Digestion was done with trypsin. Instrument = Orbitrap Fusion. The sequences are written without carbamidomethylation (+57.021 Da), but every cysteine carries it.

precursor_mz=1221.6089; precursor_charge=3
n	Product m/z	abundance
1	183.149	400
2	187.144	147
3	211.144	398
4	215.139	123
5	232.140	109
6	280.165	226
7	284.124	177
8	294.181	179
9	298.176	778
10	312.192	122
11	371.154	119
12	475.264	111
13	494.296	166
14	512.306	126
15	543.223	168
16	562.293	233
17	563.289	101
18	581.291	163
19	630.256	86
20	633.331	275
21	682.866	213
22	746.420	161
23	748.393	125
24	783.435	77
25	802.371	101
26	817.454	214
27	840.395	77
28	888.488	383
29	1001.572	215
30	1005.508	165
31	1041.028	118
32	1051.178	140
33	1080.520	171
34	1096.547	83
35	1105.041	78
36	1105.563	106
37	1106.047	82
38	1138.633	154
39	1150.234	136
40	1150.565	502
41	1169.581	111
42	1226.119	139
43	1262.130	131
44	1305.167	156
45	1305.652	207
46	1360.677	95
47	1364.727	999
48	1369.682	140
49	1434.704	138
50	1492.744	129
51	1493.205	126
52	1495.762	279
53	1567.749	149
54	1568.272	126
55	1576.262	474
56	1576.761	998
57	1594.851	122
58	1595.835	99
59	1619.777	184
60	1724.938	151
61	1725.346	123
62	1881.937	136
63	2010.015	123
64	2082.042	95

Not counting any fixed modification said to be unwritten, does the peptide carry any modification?
No modifications to list.

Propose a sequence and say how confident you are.
LTPLSPADMQSALEQAGAGTEVMPEHLAALASGSVGR
Match confidence: 99%

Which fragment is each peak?
1364.73 = y14, 1576.76 = y32 2+ iso1, 298.18 = int PLS, 1150.57 = y35 3+ iso1, 1576.26 = y32 2+, 183.15 = int PL-CO, 211.14 = int PL, 888.49 = y10, 1495.76 = y15, 633.33 = y7, 562.29 = y6, 280.17 = int PLS-H2O, 1001.57 = y11, 817.45 = y9, 682.87 = y14 2+, 1619.78 = y33 2+, 294.18 = b3-H2O, 284.12 = int PAD, 543.22 = int PADMQ, 494.30 = b5-H2O, 1005.51 = y21 2+, 581.29 = int PLSPAD, 746.42 = y8, 1305.17 = y27 2+, 1138.63 = y12, 1567.75 = y32-NH3 2+, 187.14 = a2, 1226.12 = y25 2+, 1434.70 = y29 2+, 1881.94 = y19, 1150.23 = y35 3+, 512.31 = b5, 748.39 = y15 2+, 215.14 = b2, 2010.02 = y21, 312.19 = b3, 1594.85 = y16, 371.15 = int SPAD, 1041.03 = y22 2+, 475.26 = y5, 1169.58 = y24 2+, 232.14 = y2, 1360.68 = y28-NH3 2+, 630.26 = int PADMQS, 1096.55 = y23-NH3 2+